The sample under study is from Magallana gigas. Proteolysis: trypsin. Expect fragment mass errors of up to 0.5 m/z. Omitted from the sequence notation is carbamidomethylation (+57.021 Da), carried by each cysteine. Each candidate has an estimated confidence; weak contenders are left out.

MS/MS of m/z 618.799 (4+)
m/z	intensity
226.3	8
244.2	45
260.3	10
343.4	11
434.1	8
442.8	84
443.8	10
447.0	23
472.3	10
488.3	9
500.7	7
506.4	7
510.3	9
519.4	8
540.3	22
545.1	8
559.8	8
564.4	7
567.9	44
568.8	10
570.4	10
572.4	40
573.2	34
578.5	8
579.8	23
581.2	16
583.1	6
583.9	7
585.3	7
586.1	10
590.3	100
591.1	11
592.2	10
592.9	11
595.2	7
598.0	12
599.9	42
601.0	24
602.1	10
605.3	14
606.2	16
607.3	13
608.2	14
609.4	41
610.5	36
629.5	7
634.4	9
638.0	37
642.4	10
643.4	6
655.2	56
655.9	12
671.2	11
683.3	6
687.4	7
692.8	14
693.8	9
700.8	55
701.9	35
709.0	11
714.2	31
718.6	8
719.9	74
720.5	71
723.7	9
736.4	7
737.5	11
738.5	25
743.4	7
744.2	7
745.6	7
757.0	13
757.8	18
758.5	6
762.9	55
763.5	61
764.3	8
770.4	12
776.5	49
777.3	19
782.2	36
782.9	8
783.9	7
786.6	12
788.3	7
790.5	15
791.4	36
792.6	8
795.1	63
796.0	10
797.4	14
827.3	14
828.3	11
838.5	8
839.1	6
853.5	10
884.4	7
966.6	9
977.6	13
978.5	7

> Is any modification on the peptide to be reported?
No modification to report.

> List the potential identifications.
DAEGHIIRPVADAGADSYDRTDK
Probability correct: 0.99

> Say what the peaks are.
519.4 y4, 260.3 y4^2, 634.4 y5, 797.4 y6, 884.4 y7, 442.8 y7^2, 564.4 y10^2, 599.9 y11^2, 655.2 y18^3, 700.8 y19^3, 719.9 y20^3, 762.9 y21^3, 510.3 b5, 736.4 b7, 447.0 b8^2, 545.1 b10^2, 638.0 b12^2, 737.5 b15^2, 795.1 b16^2, 838.5 b17^2, 977.6 b19^2, 605.3 b6-H2O, 692.8 y13^2 or b14-H2O^2

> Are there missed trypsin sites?
1; cleavage was missed after R20.